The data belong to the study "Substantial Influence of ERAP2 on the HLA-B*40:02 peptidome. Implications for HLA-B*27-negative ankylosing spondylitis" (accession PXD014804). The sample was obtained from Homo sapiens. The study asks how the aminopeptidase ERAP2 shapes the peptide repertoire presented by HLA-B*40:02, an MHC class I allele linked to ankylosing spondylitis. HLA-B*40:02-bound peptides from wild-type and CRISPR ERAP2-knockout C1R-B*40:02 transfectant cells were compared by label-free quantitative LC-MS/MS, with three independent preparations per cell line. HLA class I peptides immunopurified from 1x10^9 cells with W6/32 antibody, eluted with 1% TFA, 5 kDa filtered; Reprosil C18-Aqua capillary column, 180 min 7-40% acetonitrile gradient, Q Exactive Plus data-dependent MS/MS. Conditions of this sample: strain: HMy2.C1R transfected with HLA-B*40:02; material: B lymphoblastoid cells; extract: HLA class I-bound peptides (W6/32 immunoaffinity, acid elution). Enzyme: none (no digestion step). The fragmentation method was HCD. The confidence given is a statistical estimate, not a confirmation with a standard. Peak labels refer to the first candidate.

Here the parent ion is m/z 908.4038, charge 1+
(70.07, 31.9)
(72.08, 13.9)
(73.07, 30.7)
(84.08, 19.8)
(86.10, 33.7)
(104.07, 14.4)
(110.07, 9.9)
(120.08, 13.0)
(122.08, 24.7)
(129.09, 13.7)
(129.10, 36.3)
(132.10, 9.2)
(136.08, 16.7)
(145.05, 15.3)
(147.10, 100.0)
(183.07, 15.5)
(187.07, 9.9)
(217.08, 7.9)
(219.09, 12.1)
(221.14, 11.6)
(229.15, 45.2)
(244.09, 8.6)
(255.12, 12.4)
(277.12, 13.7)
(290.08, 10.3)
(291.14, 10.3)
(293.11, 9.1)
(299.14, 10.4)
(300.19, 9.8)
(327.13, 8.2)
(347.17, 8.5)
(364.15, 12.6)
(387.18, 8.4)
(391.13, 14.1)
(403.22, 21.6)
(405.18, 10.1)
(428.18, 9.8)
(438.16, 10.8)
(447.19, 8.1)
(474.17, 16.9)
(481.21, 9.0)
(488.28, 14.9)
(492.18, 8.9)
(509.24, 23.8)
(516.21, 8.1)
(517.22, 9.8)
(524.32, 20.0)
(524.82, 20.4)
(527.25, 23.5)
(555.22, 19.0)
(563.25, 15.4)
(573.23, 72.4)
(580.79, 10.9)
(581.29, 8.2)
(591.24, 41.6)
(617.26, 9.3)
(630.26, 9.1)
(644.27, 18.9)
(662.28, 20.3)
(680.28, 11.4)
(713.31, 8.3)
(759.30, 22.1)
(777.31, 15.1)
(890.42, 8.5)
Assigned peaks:
b(6)-H2O	573.23
b(6)	591.24
Imm-L/I	86.10
b(6)-CH4SO	527.25
b(8)-H2O	759.30
b(5)-H2O	474.17
a(6)	563.25
b(8)	777.31
b(4)	391.13
Imm-V	72.08
int GM(+15.99)TV	405.18
b(2)	187.07
b(5)-CH4SO	428.18
y(1)	132.10
b(7)-H2O	630.26
b(5)	492.18
b(3)	244.09
b(8)-CH4SO	713.31
b(4)-CH4SO	327.13
Putative peptide: GEGM(+15.99)TVGEL
Probability correct: 0.99
Modified residues: oxidation on M4
Formula: C36H61N9O16S
Monoisotopic mass: 907.3957 Da
Precursor error: +0.9 ppm
Explained intensity: 31%
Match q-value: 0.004
Taxon: Homo sapiens
Measured neutral mass: 907.397 Da
Stretches of unproven order: G1-E2, G7-E8